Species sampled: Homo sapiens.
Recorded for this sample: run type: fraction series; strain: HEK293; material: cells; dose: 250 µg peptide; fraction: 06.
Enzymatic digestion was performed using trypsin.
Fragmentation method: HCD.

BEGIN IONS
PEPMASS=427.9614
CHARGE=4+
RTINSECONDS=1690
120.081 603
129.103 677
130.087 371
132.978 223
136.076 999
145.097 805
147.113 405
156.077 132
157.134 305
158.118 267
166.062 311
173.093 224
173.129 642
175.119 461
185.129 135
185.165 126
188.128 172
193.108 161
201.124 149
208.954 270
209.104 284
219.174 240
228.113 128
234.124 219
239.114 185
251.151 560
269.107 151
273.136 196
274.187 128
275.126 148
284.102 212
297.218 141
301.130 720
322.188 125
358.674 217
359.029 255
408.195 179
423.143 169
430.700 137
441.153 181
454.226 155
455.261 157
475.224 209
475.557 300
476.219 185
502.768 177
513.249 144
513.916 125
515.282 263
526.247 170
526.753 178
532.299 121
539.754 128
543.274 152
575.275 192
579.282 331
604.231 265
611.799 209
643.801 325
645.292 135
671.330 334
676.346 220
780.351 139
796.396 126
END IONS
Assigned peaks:
147.11  y1 +K
579.28  y5
358.67  y6²⁺ +H
430.70  y8²⁺ +SG
539.75  y10²⁺ +AF
575.28  y11²⁺ +A
643.80  y12²⁺ +H
475.22  y13³⁺ +H
173.09  b2 +TA
129.10  y1-H2O
130.09  y1-NH3
515.28  y5-CH4SO
796.40  y8-CH4SO
543.27  y11-CH4SO²⁺
611.80  y12-CH4SO²⁺
145.10  a2
322.19  ALH internal
120.08  imm F
475.56  y13³⁺ M+1
Peptide: TALHHAAFSGHGEM(+15.99)VK
Confidence: very high, 99%
Mods: oxidation on M14
Calculated mass: 1707.8151 Da
Precursor mass error: +0.8 ppm
Explained intensity: 35%
Bonds covered: 9 of 15
Organism: Homo sapiens